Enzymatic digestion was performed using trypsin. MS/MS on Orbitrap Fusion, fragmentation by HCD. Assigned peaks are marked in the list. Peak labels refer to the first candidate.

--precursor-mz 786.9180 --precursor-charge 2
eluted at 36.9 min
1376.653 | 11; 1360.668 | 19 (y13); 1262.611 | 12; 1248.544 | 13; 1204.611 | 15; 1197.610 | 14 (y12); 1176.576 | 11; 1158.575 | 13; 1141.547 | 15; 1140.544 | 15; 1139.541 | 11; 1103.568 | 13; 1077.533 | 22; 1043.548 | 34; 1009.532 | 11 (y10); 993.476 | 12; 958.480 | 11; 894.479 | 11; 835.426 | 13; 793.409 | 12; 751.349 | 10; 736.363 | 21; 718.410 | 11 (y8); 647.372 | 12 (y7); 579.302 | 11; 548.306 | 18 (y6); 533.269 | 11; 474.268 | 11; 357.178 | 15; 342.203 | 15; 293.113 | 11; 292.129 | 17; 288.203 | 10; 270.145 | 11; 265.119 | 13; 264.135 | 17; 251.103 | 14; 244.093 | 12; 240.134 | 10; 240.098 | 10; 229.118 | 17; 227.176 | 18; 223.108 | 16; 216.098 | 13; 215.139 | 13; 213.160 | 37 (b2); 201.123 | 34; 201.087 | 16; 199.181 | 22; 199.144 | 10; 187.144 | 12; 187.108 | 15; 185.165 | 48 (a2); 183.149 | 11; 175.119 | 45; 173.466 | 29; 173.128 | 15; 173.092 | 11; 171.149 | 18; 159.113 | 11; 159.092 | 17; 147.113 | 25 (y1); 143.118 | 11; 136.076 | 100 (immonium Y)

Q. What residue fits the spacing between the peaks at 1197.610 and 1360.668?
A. The difference is 163.058, which corresponds to tyrosine (Y), residue mass 163.063.

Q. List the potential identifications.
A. IVYSTYQAVSGSGIK
Estimated confidence: 99%
Other possibilities: nothing close

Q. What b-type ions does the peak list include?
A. b2.

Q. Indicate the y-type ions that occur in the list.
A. y1, y6, y7, y8, y10, y12 and y13.

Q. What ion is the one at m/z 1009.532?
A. The peak at m/z 1009.532 comes from y10, that is, the last 10 residues (YQAVSGSGIK), charge 1+.